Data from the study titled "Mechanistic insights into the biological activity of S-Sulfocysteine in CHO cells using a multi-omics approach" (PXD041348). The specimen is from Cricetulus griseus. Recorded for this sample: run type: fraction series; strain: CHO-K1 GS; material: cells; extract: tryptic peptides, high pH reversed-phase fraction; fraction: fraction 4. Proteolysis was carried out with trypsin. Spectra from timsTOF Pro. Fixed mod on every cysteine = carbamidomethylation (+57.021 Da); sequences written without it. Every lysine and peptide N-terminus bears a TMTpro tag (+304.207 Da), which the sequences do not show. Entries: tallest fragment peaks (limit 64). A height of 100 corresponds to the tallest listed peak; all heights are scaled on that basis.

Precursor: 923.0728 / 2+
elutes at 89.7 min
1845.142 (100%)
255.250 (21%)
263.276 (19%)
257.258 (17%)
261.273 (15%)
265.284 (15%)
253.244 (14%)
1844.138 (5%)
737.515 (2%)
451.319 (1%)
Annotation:
451.32 → y1
737.52 → b1
1845.14 → prec
Call: KAAALEAMK
How sure: 0.90
PTMs: only the fixed ones; Precursor mass error: -3.5 ppm; Matched intensity: 49%; Measured neutral mass: 1844.131 Da